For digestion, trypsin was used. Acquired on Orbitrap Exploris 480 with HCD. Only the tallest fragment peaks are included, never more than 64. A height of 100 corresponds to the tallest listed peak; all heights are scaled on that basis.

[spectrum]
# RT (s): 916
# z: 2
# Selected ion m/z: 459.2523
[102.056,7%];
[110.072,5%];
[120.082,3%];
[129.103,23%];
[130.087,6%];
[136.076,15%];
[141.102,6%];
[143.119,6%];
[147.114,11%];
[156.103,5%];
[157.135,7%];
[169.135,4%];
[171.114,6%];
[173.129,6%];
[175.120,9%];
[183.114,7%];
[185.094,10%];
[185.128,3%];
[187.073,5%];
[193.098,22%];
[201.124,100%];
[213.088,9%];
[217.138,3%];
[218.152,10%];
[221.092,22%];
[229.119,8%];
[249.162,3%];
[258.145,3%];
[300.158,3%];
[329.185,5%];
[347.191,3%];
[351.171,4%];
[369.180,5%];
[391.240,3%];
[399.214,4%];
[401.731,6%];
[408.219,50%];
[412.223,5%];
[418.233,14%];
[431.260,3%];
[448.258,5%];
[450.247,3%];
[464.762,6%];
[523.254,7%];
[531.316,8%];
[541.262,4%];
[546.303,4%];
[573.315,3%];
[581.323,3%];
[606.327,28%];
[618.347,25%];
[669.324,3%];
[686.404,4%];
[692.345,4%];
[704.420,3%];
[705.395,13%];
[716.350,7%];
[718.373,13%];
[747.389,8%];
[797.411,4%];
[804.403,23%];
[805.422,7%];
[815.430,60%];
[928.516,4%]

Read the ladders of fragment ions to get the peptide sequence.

Precursor at m/z 459.2523 and 2+, hence neutral mass 916.490 Da.

y ions read from the C-terminal end; the starting point is water plus a proton (19.018):
y1 147.114: +128.096 = K
y2 218.152: +71.038 = A
y3 347.191: +129.039 = E
y4 418.233: +71.042 = A
y5 531.316: +113.083 = L/I
y6 618.347: +87.031 = S
How far from the last y ion to MH+? 299.15 = maybe L/I + W; order not shown

Starting from a proton (1.007), the b series reads from the N-terminus:
b 187.073: +186.066 = maybe W, or A + D, or E + G; order not shown
b 300.158: +113.085 = L/I

Result: {186.066}LSLAEAK, incomplete where a mass is shown. Leu and Ile weigh the same, so both are written L.

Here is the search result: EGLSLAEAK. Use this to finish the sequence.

186.066: EG, 186.064 by calculation
Its calculated mass is 916.487 Da, and the precursor gives 916.490.

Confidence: 99%
Interpreted peaks:
  147.114 y1
  218.152 y2
  347.191 y3
  418.233 y4
  531.316 y5
  618.347 y6
  187.073 b2
  300.158 b3
  129.103 y1-H2O
  130.087 y1-NH3
  201.124 y2-NH3
  329.185 y3-H2O
  369.180 b4-H2O
  102.056 a1
  450.247 prec-H2O++
  258.145 GLS internal
Likely also present: DPVGTGPFK/2 at m/z 459.24, with b2 213.088, y3 391.240, y4 448.258, y6 606.327, y7 705.395